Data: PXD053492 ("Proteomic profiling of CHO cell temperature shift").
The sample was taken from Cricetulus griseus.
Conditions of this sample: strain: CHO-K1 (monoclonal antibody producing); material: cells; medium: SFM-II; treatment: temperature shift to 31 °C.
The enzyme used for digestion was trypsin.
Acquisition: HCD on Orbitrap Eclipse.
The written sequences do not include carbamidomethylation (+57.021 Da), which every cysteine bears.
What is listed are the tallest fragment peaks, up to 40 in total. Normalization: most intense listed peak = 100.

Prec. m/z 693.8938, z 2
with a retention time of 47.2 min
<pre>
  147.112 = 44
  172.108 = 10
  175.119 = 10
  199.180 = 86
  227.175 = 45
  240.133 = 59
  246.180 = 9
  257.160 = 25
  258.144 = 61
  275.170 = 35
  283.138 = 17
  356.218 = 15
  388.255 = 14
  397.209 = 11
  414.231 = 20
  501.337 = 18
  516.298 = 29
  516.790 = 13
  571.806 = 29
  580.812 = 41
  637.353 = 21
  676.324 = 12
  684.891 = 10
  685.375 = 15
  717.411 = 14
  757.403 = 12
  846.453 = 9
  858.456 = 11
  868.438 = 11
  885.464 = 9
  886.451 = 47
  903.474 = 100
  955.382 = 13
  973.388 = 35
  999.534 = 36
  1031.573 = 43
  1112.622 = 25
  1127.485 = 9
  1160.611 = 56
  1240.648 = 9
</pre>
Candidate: LIEKGETDLIQK - 99%
PTMs: none
Calculated mass: 1385.7766 Da
Share of listed intensity explained: 78%
Protein match: Leucine-rich PPR motif-containing protein, mitochondrial (Lrpprc, G3GV47)
Protein's organism: Cricetulus griseus
Residues whose order the peaks leave open: T7-D8
Labelled peaks:
<pre>
  147.112 = 44 y1
  172.108 = 10 ?
  175.119 = 10 ?
  199.180 = 86 a2
  227.175 = 45 b2
  240.133 = 59 ?
  246.180 = 9 ?
  257.160 = 25 y2-H2O
  258.144 = 61 y2-NH3
  275.170 = 35 y2
  283.138 = 17 ?
  356.218 = 15 b3
  388.255 = 14 y3
  397.209 = 11 ?
  414.231 = 20 ?
  501.337 = 18 y4
  516.298 = 29 y9^2+
  516.790 = 13 ?
  571.806 = 29 y10-H2O^2+
  580.812 = 41 y10^2+
  637.353 = 21 y11^2+
  676.324 = 12 ?
  684.891 = 10 prec-H2O^2+
  685.375 = 15 prec-NH3^2+
  717.411 = 14 y6
  757.403 = 12 ?
  846.453 = 9 y7
  858.456 = 11 a8
  868.438 = 11 b8-H2O
  885.464 = 9 y8-H2O
  886.451 = 47 b8
  903.474 = 100 y8
  955.382 = 13 ?
  973.388 = 35 ?
  999.534 = 36 b9
  1031.573 = 43 y9
  1112.622 = 25 b10
  1127.485 = 9 ?
  1160.611 = 56 y10
  1240.648 = 9 ?
</pre>